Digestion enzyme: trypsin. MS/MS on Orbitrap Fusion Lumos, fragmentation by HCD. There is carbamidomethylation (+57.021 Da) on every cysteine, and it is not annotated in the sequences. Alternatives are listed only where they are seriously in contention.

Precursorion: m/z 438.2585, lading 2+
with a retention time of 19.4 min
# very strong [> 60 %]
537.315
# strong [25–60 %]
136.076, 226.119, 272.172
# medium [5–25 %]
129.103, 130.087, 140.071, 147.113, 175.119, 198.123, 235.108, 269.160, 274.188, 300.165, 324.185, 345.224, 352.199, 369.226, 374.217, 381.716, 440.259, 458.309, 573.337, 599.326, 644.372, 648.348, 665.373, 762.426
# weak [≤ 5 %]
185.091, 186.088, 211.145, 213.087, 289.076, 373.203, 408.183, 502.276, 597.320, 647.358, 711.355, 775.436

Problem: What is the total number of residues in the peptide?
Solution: Its length is 8 residues.

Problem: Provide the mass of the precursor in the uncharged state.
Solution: It comes to 874.502 Da, via (m/z − 1.00728) × 2.

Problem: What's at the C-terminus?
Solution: The residue is arginine (R).

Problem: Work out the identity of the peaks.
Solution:
- 175.12: y1
- 272.17: y2
- 369.23: y3
- 440.26: y4
- 537.32: y5
- 269.16: y5^2
- 665.37: y6
- 762.43: y7
- 381.72: y7^2
- 211.15: b2
- 352.20: y3-17
- 648.35: y6-17
- 373.20: y7-17^2
- 198.12: internal PQ-28
- 226.12: internal PQ

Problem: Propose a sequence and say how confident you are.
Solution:
1. IPQPAPPR (prob. 99%)
Further peaks fit a co-eluting peptide: ETADIAVR (2+), giving y2 274.19, y3 345.22, y4 458.31, y5 573.34, y6 644.37